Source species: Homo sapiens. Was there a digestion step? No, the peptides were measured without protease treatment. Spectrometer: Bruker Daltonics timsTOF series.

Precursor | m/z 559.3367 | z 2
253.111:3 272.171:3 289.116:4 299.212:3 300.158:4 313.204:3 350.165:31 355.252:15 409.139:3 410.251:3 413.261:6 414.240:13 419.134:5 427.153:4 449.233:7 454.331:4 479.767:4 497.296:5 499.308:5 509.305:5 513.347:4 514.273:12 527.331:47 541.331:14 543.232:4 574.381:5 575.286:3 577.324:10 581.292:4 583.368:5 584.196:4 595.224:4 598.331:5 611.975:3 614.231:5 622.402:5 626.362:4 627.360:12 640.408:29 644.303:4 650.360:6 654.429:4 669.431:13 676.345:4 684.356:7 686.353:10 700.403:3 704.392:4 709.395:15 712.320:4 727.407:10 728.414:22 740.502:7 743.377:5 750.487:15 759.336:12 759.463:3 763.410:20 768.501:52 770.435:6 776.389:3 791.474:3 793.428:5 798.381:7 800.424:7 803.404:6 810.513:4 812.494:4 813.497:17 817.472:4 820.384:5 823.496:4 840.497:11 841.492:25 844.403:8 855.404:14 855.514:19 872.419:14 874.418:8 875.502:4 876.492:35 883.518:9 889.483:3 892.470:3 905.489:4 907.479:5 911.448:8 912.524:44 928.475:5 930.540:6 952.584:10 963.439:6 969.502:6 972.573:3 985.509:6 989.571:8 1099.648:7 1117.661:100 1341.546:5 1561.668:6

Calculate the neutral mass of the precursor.
That works out to 1116.659 Da: (m/z − 1.00728) × 2.

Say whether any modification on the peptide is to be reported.
The answer is no.

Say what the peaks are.
y2 253.111, y3 350.165, y4 449.233, y5 577.324, y6 763.410, y7 876.492, y8 989.571, b4 541.331, b5 669.431, b6 768.501, b8 952.584, b6-H2O 750.487, a4 513.347, a6 740.502, prec 1117.661, int(WKV) 414.240, int(LWKV) 527.331

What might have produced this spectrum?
{"KILWKVPSF": "very high, 99%"}